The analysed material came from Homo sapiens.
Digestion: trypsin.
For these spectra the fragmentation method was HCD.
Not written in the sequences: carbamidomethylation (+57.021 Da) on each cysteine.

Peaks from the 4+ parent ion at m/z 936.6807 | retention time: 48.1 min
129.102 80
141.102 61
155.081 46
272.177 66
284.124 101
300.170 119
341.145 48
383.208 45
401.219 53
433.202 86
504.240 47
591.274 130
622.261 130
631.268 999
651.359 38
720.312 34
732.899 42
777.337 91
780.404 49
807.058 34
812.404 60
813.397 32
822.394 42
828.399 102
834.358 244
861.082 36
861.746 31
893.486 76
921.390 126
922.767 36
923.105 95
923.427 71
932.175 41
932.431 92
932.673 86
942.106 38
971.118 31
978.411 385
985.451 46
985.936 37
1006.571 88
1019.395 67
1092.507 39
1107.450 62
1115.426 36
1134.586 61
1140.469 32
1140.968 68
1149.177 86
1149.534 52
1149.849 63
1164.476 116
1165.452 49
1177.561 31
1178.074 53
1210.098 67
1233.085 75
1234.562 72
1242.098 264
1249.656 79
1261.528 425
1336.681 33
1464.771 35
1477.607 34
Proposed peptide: LWTIHELLQDSKPDKDM(ox)EASEPGEGSGGESAGGGDK (prob. 99%)
PTMs: oxidation on M17 | Molecular formula: C156H243N43O62S | Theoretical neutral mass: 3742.6904 Da | Error: +0.9 ppm | Intensity explained: 79% | Bonds covered: 22 of 35 | Protein's organism: Homo sapiens | Observed mass: 3742.694 Da | Order not fixed by the main ion series: L1-W2, I4-H5, Q9-D10, P13-A19, G32-K36
Peak labels: 129.102 y1-H2O, 155.081 internal PG, 272.177 a2, 284.124 internal EPG, 300.170 b2, 341.145 internal PGEG, 383.208 b3-H2O, 401.219 b3, 433.202 y5, 504.240 y6, 591.274 y7, 622.261 y15-H2O++, 631.268 y15++, 651.359 b5, 720.312 y8, 732.899 b12++, 777.337 y9, 780.404 b6, 828.399 b21+++, 834.358 y10, 893.486 b7, 921.390 y11, 922.767 b24+++, 923.105 b24+++ iso1, 932.175 precursor-H2O++++, 932.431 precursor-NH3++++, 978.411 y12, 1006.571 b8, 1107.450 y13, 1140.469 y24++, 1140.968 y24++ iso1, 1164.476 y14, 1177.561 b20++, 1233.085 b21-H2O++, 1242.098 b21++, 1249.656 b10, 1261.528 y15, 1336.681 b11, 1464.771 b12, 1477.607 y17